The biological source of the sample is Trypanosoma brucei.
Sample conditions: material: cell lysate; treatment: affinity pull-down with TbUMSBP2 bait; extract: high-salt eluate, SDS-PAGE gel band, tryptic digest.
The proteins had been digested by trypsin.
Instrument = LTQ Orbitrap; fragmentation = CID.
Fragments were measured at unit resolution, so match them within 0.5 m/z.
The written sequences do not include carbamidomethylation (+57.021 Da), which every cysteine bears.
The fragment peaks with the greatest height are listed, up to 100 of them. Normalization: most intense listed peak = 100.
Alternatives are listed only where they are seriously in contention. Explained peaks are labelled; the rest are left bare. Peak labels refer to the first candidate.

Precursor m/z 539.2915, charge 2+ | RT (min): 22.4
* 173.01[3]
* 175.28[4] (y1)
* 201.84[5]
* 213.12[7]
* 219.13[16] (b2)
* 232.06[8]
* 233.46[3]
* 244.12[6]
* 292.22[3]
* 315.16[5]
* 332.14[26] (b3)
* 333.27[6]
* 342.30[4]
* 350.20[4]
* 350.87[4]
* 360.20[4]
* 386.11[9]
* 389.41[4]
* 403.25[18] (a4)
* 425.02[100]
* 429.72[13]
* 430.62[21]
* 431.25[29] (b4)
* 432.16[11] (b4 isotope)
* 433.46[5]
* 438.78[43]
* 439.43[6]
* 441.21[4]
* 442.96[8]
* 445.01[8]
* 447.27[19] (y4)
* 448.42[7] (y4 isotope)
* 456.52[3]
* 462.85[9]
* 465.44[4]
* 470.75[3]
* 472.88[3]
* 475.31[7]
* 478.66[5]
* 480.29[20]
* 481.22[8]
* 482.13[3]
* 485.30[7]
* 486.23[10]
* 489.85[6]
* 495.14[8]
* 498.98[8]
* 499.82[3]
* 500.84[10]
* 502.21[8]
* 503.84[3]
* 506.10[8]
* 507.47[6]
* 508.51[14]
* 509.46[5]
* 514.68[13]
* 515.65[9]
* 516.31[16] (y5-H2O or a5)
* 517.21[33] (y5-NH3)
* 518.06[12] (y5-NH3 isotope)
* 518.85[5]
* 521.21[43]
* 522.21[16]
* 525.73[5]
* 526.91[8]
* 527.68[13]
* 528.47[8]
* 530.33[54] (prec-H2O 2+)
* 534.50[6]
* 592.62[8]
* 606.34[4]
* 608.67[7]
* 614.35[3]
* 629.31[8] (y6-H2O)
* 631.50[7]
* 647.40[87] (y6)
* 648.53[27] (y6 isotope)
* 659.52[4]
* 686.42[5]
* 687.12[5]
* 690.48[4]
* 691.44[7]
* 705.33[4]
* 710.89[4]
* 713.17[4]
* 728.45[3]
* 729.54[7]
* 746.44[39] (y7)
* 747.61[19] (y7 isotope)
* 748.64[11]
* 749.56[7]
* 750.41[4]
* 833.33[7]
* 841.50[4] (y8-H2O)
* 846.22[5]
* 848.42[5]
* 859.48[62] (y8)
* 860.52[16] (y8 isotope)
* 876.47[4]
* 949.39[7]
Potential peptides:
- AM(ox)LVLSNTGR: 0.99
PTMs: oxidation on M2 | Chemical formula: C44H80N14O15S | Share of listed intensity explained: 42% | Bonds covered: 5 of 9 | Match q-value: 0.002 | Measured neutral mass: 1076.568 Da